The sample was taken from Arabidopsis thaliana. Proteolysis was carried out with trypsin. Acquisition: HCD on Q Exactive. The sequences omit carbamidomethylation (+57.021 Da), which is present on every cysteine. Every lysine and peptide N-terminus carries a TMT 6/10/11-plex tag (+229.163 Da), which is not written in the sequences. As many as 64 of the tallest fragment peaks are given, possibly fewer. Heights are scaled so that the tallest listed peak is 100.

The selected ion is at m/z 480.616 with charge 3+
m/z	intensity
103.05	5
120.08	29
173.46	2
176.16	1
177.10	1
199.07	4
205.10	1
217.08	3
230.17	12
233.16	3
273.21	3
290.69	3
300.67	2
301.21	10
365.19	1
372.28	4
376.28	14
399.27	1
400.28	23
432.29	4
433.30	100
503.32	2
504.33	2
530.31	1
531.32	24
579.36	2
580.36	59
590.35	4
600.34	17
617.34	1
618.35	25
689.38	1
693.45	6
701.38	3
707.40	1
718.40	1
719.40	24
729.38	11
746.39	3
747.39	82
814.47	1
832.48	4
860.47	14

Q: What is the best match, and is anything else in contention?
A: AVMSELFGK, probability 99%

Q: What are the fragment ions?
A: 433.30 (y2); 747.39 (b5); 580.36 (y3); 120.08 (imm. F); 618.35 (b4); 531.32 (b3); 719.40 (a5); 400.28 (b2); 600.34 (b4-H2O); 860.47 (b6); 376.28 (y1); 230.17 (tag ion); 729.38 (b5-H2O); 301.21 (b1); 693.45 (y4); 590.35 (a4); 832.48 (a6); 199.07 (internal-SE-H2O); 372.28 (a2); 290.69 (y3++); 273.21 (a1); 217.08 (internal-SE); 503.32 (a3); 177.10 (internal-FG-CO); 205.10 (internal-FG)

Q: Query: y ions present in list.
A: y1, y2, y3 and y4.